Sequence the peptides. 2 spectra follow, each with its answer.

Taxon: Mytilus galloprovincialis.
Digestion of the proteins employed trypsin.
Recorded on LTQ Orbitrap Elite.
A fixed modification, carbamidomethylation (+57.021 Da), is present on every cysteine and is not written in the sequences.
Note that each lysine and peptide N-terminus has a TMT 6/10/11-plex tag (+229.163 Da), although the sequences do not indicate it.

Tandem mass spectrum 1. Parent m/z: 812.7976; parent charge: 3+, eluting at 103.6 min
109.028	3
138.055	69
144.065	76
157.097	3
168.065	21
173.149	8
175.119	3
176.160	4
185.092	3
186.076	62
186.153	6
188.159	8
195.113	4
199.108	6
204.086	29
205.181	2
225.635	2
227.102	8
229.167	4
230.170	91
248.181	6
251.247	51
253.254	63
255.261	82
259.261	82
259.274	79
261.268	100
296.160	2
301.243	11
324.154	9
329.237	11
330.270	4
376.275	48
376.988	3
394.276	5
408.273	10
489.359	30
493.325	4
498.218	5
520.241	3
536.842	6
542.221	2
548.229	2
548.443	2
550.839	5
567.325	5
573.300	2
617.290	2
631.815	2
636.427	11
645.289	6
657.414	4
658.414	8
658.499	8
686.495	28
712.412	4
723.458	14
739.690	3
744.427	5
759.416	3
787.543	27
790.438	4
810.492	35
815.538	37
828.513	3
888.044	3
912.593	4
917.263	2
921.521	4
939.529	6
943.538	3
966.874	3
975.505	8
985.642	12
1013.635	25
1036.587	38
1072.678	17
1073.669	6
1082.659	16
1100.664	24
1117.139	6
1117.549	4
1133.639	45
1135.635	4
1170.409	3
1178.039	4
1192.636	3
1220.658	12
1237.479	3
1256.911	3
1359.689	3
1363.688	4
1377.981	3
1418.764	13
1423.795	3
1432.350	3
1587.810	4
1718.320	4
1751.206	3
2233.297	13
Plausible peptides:
1. VKEPTSPPESSFIK, carrying O-linked sugar of composition HexNAc1 (+203.079 Da) at an undetermined site (confidence 0.90)
Measured neutral mass: 2435.371 Da
Peaks accounted for: cleaved tag 230.170, HexNAc fragment oxonium 144.065, HexNAc fragment oxonium 138.055, HexNAc-H2O oxonium 186.076, y1 376.275, y8 1133.639, y7 1036.587, b3 815.538, y5 810.492, y2 489.359, HexNAc oxonium 204.086, b2 686.495, a3 787.543, b5 1013.635, b6 1100.664, HexNAc-2H2O oxonium 168.065, a6 1072.678, b6-H2O 1082.659, y4 723.458, y11 1418.764, Y0 2233.297, a5 985.642, y9 1220.658, b1 329.237, y3 636.427, a1 301.243, b3^2 408.273, internal-PPE 324.154, a2 658.499, internal-EP 227.102, y6 939.529, internal-PT 199.108, internal-PPESSF 645.289, y8^2 567.325, internal-PPESS 498.218, b6^2 550.839, y6-H2O 921.521, b9^2 712.412, internal-PP 195.113, b4 912.593, b11-H2O^2 790.438, internal-SP 185.092, internal-SP-CO 157.097

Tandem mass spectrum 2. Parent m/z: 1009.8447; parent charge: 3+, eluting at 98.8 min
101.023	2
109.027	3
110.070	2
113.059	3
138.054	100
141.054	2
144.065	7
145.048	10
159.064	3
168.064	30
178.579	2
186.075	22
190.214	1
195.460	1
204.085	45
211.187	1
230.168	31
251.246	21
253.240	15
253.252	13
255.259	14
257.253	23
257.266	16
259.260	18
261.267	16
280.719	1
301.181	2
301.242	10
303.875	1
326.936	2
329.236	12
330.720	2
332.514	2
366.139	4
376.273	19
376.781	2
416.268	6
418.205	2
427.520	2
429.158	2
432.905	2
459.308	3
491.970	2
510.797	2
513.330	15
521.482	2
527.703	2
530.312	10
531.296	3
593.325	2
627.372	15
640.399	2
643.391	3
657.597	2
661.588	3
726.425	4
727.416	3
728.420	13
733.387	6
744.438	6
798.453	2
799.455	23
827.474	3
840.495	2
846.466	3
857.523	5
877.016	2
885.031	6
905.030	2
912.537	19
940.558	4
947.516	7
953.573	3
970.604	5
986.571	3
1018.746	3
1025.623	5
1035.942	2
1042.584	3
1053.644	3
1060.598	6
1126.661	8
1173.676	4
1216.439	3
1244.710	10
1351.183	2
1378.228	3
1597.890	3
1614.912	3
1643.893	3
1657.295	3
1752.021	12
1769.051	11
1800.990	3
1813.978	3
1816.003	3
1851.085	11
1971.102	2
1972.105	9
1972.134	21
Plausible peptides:
1. VSN(+1257.45)LTIIATNHK with an M+1 precursor (confidence 0.90)
Mods: an N-glycan of composition HexNAc3Hex4 on N3
Cleavages seen: 11 of 11
Organism: Mytilus galloprovincialis
Measured neutral mass: 3026.512 Da (M+1 peak)
Order not shown by the fragments: none
Peaks accounted for: HexNAc fragment oxonium 138.054, HexNAc oxonium 204.085, cleaved tag 230.168, HexNAc-2H2O oxonium 168.064, y5 799.455, HexNAc-H2O oxonium 186.075, Y1 1972.134, y6 912.537, y1 376.273, y2 513.330, y3 627.372, y4 728.420, b1 329.236, Y0 1769.051, a1 301.242, b3 530.312, y8 1126.661, HexNAc fragment oxonium 144.065, Y0^2 885.031, b2 416.268, b5 744.438, b7 970.604, b6 857.523, y7 1025.623, HexHexNAc oxonium 366.139, b5-H2O 726.425, b7-NH3 953.573, b4 643.391, b5-NH3 727.416, Y1^2 986.571, b6-NH3 840.495, immonium H 110.070